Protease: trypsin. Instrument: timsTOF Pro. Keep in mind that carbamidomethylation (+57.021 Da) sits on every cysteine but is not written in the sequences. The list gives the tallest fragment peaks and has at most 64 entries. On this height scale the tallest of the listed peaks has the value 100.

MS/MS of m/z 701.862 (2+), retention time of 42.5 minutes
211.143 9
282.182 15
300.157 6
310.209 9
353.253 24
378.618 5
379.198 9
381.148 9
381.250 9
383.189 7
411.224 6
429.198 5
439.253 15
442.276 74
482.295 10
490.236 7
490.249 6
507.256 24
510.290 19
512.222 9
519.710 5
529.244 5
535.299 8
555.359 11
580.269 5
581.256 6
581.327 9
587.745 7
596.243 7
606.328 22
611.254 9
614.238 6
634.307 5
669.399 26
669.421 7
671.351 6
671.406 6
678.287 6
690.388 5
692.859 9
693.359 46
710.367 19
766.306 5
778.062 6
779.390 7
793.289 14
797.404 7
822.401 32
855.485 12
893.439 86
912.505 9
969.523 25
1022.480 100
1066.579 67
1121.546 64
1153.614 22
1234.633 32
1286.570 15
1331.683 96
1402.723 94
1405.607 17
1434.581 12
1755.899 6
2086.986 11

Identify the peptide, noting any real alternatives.
1) APLVEAESVQTMK (99%)

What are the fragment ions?
379.20  y3
507.26  y4
606.33  y5
693.36  y6
822.40  y7
893.44  y8
1022.48  y9
1121.55  y10
1234.63  y11
1331.68  y12
282.18  b3
381.25  b4
510.29  b5
581.33  b6
710.37  b7
797.40  b8
490.24  y4-NH3
779.39  b8-H2O
353.25  a4
482.30  a5
692.86  prec-H2O^2+
1402.72  prec
211.14  internal PL
300.16  internal VEA
310.21  internal PLV
429.20  internal VEAE
439.25  internal PLVE

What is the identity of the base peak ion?
Assignment for m/z 1022.480: y9, i.e. the last 9 residues (EAESVQTMK), charge 1+.

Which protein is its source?
Alpha-2-macroglobulin-like isoform X4 (LOC109103357, A0A9Q9X523, Cyprinus carpio), residues 90 to 102; the same sequence is also encoded elsewhere (other genes: 15).